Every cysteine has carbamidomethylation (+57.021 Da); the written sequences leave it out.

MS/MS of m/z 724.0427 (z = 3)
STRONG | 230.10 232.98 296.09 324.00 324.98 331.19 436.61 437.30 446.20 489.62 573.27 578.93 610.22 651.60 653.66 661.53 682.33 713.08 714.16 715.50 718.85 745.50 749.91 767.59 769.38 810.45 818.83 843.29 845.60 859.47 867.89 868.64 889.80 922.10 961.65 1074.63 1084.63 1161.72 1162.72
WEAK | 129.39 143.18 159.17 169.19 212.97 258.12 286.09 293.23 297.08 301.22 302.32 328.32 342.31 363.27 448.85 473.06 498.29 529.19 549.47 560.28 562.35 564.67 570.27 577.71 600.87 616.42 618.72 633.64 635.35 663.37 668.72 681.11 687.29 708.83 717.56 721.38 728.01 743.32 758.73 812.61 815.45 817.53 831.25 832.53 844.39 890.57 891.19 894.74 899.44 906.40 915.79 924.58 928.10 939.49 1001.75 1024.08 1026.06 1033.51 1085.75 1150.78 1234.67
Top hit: CYIPFGTAVSIATKPFAGNR (0.99)
Modifications: only the fixed ones; Elemental formula: C99H152N26O27S; Calculated mass: 2169.1041 Da; Error: +1.0 ppm; Explained intensity: 25%; Bond coverage: 7 of 19
Peak identities: y17^2 (867.89), b2 (324.00), b3 (437.30), a2 (296.09), y6 (661.53), y17^3 (578.93), y10 (1074.63), y11 (1161.72), y15^2 (745.50), y9 (961.65), y3-H2O (328.32), b5-H2O (663.37)

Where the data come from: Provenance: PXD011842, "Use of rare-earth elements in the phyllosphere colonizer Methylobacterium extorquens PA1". This one is from Methylorubrum extorquens PA1. The study examines how rare-earth elements such as La3+ regulate methanol dehydrogenases and other proteins in the phyllosphere bacterium Methylobacterium extorquens PA1. Proteomes of bacteria recovered from Arabidopsis thaliana leaves (in planta) were compared with those of bacteria grown on plates, and La3+-regulated proteins were identified in defined media. Sample details: strain: PA1; material: bacterial cells. enzyme=trypsin. Acquired on Orbitrap Fusion with HCD. MS2 resolution: low (0.5 m/z tolerance).